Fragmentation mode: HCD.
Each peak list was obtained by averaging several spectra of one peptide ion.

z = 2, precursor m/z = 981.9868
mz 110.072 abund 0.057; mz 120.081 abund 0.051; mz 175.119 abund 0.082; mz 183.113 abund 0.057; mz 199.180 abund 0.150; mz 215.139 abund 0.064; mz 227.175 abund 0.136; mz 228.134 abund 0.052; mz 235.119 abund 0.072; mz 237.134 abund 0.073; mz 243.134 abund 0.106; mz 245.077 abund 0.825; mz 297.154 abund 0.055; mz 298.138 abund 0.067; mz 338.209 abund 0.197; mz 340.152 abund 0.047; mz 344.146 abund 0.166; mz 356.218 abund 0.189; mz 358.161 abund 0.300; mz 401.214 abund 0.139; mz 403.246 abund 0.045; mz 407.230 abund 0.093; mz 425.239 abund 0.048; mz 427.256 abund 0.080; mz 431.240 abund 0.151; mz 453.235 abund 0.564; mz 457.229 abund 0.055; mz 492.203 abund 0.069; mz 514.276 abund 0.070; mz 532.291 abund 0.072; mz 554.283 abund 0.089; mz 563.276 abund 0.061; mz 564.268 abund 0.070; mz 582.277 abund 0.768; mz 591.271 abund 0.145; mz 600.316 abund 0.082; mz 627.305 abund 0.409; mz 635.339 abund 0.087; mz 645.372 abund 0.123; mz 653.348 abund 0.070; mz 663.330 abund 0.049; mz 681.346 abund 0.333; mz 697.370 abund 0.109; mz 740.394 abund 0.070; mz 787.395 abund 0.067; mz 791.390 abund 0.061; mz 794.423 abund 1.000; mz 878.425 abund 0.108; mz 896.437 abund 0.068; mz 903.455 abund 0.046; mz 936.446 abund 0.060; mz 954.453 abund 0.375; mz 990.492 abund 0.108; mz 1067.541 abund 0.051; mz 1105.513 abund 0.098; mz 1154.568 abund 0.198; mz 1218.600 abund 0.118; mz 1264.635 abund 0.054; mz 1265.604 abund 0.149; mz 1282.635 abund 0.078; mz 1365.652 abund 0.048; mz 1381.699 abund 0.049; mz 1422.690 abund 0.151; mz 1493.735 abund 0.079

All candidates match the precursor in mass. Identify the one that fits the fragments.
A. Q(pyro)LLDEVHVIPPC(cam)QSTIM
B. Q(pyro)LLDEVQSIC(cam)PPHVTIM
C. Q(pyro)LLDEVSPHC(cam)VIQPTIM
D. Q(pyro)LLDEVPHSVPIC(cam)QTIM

Candidate B: Q(pyro)LLDEVQSIC(cam)PPHVTIM. The number of matched b and y ions is 6 for A, 13 for B, 6 for C and 6 for D.

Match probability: 99%
Peak identities:
| m/z | ion |
|---|---|
| 110.072 | imm(H) |
| 199.180 | internal-LL-CO |
| 215.139 | internal-TI |
| 227.175 | internal-LL |
| 228.134 | internal-VQ |
| 235.119 | internal-PH |
| 237.134 | internal-HV |
| 245.077 | internal-DE |
| 338.209 | b3 |
| 340.152 | internal-LDE-H2O |
| 344.146 | internal-DEV |
| 358.161 | internal-LDE |
| 425.239 | a4 |
| 431.240 | internal-PPHV |
| 453.235 | b4 |
| 457.229 | internal-LDEV |
| 492.203 | internal-C(cam)PPH |
| 532.291 | internal-PPHVT |
| 554.283 | a5 |
| 564.268 | b5-H2O |
| 582.277 | b5 |
| 600.316 | y5 |
| 645.372 | internal-PPHVTI |
| 653.348 | a6 |
| 663.330 | b6-H2O |
| 681.346 | b6 |
| 697.370 | y6 |
| 791.390 | b7-H2O |
| 794.423 | y7 |
| 878.425 | b8-H2O |
| 896.437 | b8 |
| 936.446 | y8-H2O |
| 954.453 | y8 |
| 1067.541 | y9 |
| 1154.568 | y10 |
| 1265.604 | y11-NH3 |
| 1282.635 | y11 |
| 1381.699 | y12 |